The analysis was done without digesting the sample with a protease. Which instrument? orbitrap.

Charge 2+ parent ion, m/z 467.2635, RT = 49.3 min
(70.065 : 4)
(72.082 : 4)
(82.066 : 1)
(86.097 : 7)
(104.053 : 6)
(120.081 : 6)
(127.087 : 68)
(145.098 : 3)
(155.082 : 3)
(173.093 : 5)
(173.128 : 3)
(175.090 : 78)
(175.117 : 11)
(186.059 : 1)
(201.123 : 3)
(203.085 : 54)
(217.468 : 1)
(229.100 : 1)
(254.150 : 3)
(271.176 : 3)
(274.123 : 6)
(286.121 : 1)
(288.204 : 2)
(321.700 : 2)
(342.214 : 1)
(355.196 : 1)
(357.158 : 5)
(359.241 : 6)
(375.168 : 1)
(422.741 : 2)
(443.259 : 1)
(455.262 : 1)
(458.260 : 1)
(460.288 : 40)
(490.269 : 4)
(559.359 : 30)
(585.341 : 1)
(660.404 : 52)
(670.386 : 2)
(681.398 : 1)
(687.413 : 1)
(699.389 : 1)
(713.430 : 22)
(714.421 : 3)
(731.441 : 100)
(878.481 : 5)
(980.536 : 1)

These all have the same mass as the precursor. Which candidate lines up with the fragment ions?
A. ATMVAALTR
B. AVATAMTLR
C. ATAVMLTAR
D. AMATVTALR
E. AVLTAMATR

Option D: AMATVTALR.

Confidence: 99%
Fragment assignments: immonium V = 72.08, immonium L/I = 86.10, immonium M = 104.05, AT-CO internal = 145.10, AT-H2O internal = 155.08, AT internal = 173.09, TV-CO internal = 173.13, a2 = 175.09, y1 = 175.12, TV internal = 201.12, b2 = 203.09, y2-NH3 = 271.18, b3 = 274.12, y2 = 288.20, y6-H2O^2 = 321.70, y3-NH3 = 342.21, b4-H2O = 357.16, y3 = 359.24, b4 = 375.17, y8-H2O^2 = 422.74, y4-NH3 = 443.26, prec-H2O^2 = 458.26, y4 = 460.29, y5 = 559.36, y6 = 660.40, y7-H2O = 713.43, y7-NH3 = 714.42, y7 = 731.44